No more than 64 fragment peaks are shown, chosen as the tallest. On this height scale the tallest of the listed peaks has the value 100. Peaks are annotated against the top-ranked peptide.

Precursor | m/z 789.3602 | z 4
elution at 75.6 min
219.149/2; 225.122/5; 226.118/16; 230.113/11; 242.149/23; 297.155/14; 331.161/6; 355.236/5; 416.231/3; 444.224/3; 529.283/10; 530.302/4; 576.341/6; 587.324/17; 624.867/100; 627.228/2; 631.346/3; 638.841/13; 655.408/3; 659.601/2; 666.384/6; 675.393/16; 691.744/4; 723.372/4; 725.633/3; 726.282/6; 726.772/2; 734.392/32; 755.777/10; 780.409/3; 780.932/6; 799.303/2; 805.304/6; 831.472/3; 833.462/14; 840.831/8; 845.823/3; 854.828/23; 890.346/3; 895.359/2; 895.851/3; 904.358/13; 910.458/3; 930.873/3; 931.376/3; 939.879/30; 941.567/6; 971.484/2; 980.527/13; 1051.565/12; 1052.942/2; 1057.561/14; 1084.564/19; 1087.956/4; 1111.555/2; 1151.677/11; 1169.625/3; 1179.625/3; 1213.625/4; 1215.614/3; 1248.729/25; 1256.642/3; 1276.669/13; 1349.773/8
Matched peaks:
* 734.392 = y6
* 939.879 = b17++
* 854.828 = b15++
* 587.324 = y5
* 297.155 = internal APQ
* 833.462 = y7
* 638.841 = y11++
* 980.527 = y8
* 904.358 = b16++
* 1276.669 = y11
* 1051.565 = y9
* 726.282 = b13++
* 1087.956 = b20++
* 530.302 = y4
* 444.224 = internal PQAF
* 931.376 = b17-H2O++ 13C
* 725.633 = b20+++
* 1179.625 = y10
* 895.851 = b16-NH3++
* 845.823 = b15-H2O++
* 930.873 = b17-H2O++
* 895.359 = b16-H2O++
Likeliest peptide: TPHGTSEEGHC[Carbamidomethyl]EEEQVAPQAFVFGQNLR, probable, 90%
Molecular formula: C134H200N40O47S | Theoretical neutral mass: 3153.4210 Da | Precursor error: -3.0 ppm | Share of listed intensity explained: 38% | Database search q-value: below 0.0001 | Protein's organism: Cricetulus griseus | Neutral mass: 3153.412 Da
Another precursor seems to contribute: TQTPPLGQTPQLGLK (2+), giving b2 230.113, b3 331.161, y6 655.408, y11 1151.677, y12 1248.729, y13 1349.773

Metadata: Organism: Cricetulus griseus. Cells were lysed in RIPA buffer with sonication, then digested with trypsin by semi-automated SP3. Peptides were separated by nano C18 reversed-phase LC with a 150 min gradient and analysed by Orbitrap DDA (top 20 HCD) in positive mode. Recorded for this sample: strain: CHO-K1 (monoclonal antibody producing); material: cells; medium: SFM-II; treatment: 37 °C (no shift). Cleaved with trypsin. Mass spectrometer: Orbitrap Eclipse. Fragmentation method: HCD.